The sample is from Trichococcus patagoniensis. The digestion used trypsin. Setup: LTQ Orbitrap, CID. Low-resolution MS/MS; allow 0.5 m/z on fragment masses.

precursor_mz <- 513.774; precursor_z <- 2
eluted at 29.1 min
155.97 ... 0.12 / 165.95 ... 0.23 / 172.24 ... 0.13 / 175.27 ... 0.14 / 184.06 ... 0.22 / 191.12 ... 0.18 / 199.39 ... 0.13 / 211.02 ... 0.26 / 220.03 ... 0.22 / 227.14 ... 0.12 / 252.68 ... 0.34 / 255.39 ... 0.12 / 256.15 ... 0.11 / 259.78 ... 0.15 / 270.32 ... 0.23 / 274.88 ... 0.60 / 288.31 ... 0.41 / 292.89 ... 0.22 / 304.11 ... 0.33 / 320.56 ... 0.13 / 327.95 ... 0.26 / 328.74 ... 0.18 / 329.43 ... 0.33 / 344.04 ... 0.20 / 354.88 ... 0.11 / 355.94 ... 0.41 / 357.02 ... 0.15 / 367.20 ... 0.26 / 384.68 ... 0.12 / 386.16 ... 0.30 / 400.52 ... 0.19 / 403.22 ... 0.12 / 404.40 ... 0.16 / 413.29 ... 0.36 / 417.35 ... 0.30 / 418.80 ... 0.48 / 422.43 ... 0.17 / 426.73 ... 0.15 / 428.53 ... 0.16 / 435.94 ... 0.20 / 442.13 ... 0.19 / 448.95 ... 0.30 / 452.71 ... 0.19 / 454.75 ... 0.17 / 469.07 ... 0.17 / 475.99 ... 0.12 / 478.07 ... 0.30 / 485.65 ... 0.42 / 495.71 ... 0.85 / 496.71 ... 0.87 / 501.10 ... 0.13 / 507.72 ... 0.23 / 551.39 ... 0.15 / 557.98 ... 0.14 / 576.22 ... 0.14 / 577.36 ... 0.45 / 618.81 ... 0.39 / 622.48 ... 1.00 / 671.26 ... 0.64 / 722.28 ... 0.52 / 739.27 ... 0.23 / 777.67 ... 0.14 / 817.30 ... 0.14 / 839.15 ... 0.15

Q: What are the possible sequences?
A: GLNAYGYLR, probable

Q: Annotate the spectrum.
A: y2 at 288.31 | b4 at 355.94 | y8^2+ at 485.65 | b5-18 at 501.10 | b6 at 576.22 | y5 at 671.26 | b7 at 739.27

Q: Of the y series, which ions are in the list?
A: y2, y5 and y8.

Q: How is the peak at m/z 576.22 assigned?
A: Ion b6 is the peak at m/z 576.22: the first 6 residues (GLNAYG), charge 1+.

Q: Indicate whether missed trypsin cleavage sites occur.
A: The peptide contains none.